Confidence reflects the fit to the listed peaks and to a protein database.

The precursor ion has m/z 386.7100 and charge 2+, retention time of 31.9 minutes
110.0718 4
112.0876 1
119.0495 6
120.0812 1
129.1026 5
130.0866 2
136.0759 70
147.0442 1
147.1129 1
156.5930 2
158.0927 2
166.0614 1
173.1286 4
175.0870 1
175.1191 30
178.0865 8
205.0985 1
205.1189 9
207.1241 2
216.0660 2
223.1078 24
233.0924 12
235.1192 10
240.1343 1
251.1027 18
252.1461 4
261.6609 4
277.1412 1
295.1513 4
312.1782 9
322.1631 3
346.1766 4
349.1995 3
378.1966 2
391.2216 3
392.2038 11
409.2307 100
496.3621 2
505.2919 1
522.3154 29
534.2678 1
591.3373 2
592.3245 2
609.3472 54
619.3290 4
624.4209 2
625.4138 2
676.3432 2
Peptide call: YSLPHR - 50% / YSIPHR - 50%
Precursor neutral mass: 771.405 Da
Interpreted peaks (top candidate):
110.0718,imm. H
112.0876,imm. R-NH3
136.0759,imm. Y
158.0927,y1-NH3
175.1191,y1
207.1241,internal-PH-CO
223.1078,a2
233.0924,b2-H2O
235.1192,internal-PH
251.1027,b2
261.6609,y4++
295.1513,y2-NH3
312.1782,y2
346.1766,b3-H2O
378.1966,p-NH3++
391.2216,y3-H2O
392.2038,y3-NH3
409.2307,y3
505.2919,y4-NH3
522.3154,y4
591.3373,y5-H2O
592.3245,y5-NH3
609.3472,y5

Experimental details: Sample organism: Homo sapiens. These are HCD spectra.